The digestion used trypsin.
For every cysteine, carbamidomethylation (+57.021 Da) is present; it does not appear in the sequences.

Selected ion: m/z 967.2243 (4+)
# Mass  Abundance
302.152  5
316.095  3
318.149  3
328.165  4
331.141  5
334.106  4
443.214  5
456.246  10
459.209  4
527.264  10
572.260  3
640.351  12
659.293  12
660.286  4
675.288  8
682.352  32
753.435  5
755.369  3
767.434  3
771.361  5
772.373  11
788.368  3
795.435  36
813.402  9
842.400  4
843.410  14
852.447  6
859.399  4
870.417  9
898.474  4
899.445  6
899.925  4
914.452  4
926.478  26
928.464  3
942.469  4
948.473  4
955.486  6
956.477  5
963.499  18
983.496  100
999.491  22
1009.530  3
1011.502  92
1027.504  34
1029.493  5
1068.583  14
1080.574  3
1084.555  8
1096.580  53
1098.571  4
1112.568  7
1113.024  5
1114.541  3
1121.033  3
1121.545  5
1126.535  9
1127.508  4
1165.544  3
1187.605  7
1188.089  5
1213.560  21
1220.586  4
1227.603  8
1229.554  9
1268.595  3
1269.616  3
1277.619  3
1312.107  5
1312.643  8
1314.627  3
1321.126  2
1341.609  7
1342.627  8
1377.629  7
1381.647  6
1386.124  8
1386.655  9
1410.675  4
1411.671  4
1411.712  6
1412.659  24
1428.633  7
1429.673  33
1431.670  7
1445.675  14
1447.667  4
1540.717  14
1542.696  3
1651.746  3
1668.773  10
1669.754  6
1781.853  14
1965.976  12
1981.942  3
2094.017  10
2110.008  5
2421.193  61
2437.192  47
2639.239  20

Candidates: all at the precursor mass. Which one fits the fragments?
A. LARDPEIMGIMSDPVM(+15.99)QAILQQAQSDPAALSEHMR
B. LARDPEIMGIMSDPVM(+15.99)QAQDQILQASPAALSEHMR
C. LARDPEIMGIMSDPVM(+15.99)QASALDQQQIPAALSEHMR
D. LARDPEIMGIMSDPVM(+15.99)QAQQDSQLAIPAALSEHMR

It is A, LARDPEIMGIMSDPVM(+15.99)QAILQQAQSDPAALSEHMR. Matched b and y ions per candidate: 26 for A, 20 for B, 20 for C and 21 for D.

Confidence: 90%
Marked peaks:
- int(IMG), 302.152
- int(MSD-H2O), 316.095
- int(MSD), 334.106
- y3, 443.214
- y4, 572.260
- y5, 659.293
- b6, 682.352
- y6, 772.373
- b7, 795.435
- b15++, 813.402
- y7, 843.410
- a8, 898.474
- y8, 914.452
- b8, 926.478
- b9, 983.496
- y9, 1011.502
- a10, 1068.583
- b10, 1096.580
- y20++, 1121.033
- y10, 1126.535
- y11, 1213.560
- y12, 1341.609
- b13-H2O, 1411.671
- y13, 1412.659
- b13, 1429.673
- y14, 1540.717
- y15-NH3, 1651.746
- y15, 1668.773
- y16, 1781.853
- y18, 1965.976
- y19, 2094.017
- y22, 2437.192
- y24, 2639.239